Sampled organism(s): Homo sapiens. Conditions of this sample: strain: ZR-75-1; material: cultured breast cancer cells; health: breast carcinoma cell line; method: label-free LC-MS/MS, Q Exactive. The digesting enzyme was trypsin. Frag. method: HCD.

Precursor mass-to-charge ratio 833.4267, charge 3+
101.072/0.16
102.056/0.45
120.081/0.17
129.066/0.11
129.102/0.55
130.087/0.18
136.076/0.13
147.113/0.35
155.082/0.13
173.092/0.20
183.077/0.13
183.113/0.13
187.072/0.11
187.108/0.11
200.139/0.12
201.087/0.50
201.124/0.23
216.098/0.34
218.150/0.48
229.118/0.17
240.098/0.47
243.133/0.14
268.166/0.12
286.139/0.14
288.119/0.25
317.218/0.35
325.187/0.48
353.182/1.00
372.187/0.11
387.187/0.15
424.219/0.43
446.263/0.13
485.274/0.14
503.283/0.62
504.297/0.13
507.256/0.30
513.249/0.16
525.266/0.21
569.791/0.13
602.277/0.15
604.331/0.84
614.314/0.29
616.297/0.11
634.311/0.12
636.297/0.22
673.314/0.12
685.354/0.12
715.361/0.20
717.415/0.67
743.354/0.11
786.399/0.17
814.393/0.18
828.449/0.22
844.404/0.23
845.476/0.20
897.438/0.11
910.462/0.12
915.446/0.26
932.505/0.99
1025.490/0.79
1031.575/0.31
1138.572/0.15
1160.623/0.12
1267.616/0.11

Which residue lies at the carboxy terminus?
K, that is, lysine.

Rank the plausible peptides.
1) [-17.0265]-QQIATEKQDLEAEVSQLTGEVAK (99%)

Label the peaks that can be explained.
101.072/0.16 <Q immonium>
102.056/0.45 <E immonium>
120.081/0.17 <n/a>
129.066/0.11 <n/a>
129.102/0.55 <y1-H2O>
130.087/0.18 <y1-NH3>
136.076/0.13 <n/a>
147.113/0.35 <y1>
155.082/0.13 <internal AT-H2O>
173.092/0.20 <internal AT>
183.077/0.13 <internal EA-H2O>
183.113/0.13 <n/a>
187.072/0.11 <internal GE>
187.108/0.11 <internal VS>
200.139/0.12 <y2-H2O>
201.087/0.50 <internal EA>
201.124/0.23 <y2-NH3>
216.098/0.34 <internal SQ>
218.150/0.48 <y2>
229.118/0.17 <internal DL>
240.098/0.47 <b2>
243.133/0.14 <internal LE>
268.166/0.12 <n/a>
286.139/0.14 <internal GEV>
288.119/0.25 <internal TGE>
317.218/0.35 <y3>
325.187/0.48 <a3>
353.182/1.00 <b3>
372.187/0.11 <internal KQD>
387.187/0.15 <internal AEVS>
424.219/0.43 <b4>
446.263/0.13 <y4>
485.274/0.14 <y5-H2O>
503.283/0.62 <y5>
504.297/0.13 <n/a>
507.256/0.30 <b5-H2O>
513.249/0.16 <b9++>
525.266/0.21 <b5>
569.791/0.13 <b10++>
602.277/0.15 <n/a>
604.331/0.84 <y6>
614.314/0.29 <n/a>
616.297/0.11 <n/a>
634.311/0.12 <b11++>
636.297/0.22 <b6-H2O>
673.314/0.12 <n/a>
685.354/0.12 <n/a>
715.361/0.20 <n/a>
717.415/0.67 <y7>
743.354/0.11 <n/a>
786.399/0.17 <y15-NH3++>
814.393/0.18 <n/a>
828.449/0.22 <y8-NH3>
844.404/0.23 <n/a>
845.476/0.20 <y8>
897.438/0.11 <n/a>
910.462/0.12 <b8>
915.446/0.26 <n/a>
932.505/0.99 <y9>
1025.490/0.79 <b9>
1031.575/0.31 <y10>
1138.572/0.15 <b10>
1160.623/0.12 <y11>
1267.616/0.11 <b11>

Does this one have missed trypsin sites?
Cleavage was missed after K7, for a total of 1.

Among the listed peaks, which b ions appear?
b2, b3, b4, b5, b8, b9, b10 and b11.

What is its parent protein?
Protein diaphanous homolog 1 (DIAPH1, O60610), residues 528 to 550.

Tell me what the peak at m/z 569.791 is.
The identity of the m/z 569.791 peak is b10++: the first 10 residues (QQIATEKQDL), charge 2+.